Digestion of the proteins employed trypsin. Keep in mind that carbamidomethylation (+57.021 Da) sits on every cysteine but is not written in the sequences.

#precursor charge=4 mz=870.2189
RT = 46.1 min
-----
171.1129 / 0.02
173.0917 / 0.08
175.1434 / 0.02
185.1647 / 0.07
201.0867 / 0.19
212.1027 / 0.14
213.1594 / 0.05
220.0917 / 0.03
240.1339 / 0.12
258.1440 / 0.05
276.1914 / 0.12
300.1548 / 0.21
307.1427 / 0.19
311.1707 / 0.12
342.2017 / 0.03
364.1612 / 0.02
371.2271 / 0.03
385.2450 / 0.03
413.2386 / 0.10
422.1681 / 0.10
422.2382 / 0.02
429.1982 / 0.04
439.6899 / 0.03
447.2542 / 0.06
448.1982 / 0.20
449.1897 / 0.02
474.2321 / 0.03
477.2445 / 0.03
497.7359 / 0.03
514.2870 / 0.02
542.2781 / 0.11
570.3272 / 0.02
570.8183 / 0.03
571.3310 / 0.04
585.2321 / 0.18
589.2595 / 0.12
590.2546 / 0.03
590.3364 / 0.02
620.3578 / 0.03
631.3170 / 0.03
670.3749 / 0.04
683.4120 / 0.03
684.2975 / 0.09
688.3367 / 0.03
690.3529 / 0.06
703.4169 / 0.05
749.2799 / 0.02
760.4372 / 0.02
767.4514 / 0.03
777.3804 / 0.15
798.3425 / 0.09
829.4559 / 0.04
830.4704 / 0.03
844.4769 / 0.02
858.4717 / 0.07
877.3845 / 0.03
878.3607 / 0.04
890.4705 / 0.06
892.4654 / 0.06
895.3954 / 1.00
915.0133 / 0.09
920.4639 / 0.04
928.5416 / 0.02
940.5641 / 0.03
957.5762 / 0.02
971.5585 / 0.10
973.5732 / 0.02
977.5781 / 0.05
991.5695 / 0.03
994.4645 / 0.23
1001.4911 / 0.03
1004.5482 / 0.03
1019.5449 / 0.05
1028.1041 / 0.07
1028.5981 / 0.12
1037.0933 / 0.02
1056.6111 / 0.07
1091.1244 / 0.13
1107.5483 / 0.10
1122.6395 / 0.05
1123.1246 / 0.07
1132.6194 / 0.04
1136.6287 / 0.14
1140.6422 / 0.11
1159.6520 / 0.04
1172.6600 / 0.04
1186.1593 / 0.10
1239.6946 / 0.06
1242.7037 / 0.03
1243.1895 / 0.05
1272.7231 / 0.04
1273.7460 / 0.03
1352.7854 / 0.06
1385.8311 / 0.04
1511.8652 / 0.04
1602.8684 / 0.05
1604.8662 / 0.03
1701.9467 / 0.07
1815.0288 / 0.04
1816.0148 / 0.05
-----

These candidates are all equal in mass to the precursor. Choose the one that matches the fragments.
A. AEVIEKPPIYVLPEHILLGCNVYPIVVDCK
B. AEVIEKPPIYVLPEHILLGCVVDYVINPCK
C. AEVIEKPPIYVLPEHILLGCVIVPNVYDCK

The answer is C, AEVIEKPPIYVLPEHILLGCVIVPNVYDCK. How many b and y ions match? 20 for A, 21 for B and 27 for C.

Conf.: very high
Annotated peaks: 895.3954 (y7), 994.4645 (y8), 300.1548 (b3), 448.1982 (y7^2), 201.0867 (b2), 307.1427 (y2), 585.2321 (y4), 1136.6287 (b20^2), 212.1027 (PN internal), 589.2595 (PNVYD internal), 240.1339 (EK-18 internal), 1028.5981 (b18^2 13C), 311.1707 (VPN internal), 542.2781 (b5), 971.5585 (b17^2), 1107.5483 (y9), 413.2386 (b4), 422.1681 (y3), 1186.1593 (b21^2), 798.3425 (y6), 684.2975 (y5), 915.0133 (b16^2), 173.0917 (a2), 1028.1041 (b18^2), 185.1647 (VI-28 internal), 1056.6111 (b19^2), 858.4717 (b15^2), 1352.7854 (b12), 1239.6946 (b11), 213.1594 (VI internal), 258.1440 (EK internal), 703.4169 (PEHILL internal), 670.3749 (b6), 878.3607 (y7-17), 570.8183 (b10^2), 620.3578 (b11^2), 477.2445 (LPEH internal), 474.2321 (PNVY internal), 371.2271 (IEK internal), 497.7359 (y8^2), 1242.7037 (b22^2), 683.4120 (PPIYVL internal), 877.3845 (y7-18), 342.2017 (EVI internal), 439.6899 (y7-17^2), 385.2450 (a4), 514.2870 (a5), 570.3272 (PPIYV internal), 364.1612 (PEH internal), 171.1129 (LG internal)